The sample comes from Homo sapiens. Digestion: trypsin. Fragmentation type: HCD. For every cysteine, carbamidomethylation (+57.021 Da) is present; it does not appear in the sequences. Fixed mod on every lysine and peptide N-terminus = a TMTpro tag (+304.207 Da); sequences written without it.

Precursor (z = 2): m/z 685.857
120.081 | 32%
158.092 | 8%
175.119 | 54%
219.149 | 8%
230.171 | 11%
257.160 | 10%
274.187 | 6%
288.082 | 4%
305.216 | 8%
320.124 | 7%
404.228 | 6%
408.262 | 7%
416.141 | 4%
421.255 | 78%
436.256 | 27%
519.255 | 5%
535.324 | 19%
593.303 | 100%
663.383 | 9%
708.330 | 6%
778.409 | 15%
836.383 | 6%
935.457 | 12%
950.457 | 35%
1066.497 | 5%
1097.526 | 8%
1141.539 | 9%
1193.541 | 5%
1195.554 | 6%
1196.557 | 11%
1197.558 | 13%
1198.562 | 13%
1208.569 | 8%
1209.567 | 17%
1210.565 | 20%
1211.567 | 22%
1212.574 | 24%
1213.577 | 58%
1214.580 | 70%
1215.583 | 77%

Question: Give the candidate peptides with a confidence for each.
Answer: MVQDGDFVR - confident

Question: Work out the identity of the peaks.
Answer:
- 175.119: y1
- 274.187: y2
- 421.255: y3
- 593.303: y5
- 708.330: y6
- 836.383: y7
- 935.457: y8
- 436.256: b1
- 535.324: b2
- 663.383: b3
- 778.409: b4
- 950.457: b6
- 1097.526: b7
- 158.092: y1-NH3
- 257.160: y2-NH3
- 404.228: y3-NH3
- 519.255: y4-NH3
- 408.262: a1
- 288.082: internal-DGD
- 320.124: internal-GDF
- 416.141: internal-QDGD
- 120.081: imm(F)
- 305.216: cleaved tag

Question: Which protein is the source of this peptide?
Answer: Peptidyl-prolyl cis-trans isomerase FKBP10 (FKBP10, Q96AY3), residues 170 to 178.

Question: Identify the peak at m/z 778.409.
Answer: Peak at m/z 778.409, assigned b4: the first 4 residues (MVQD), charge 1+.

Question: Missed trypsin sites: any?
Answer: The peptide contains none.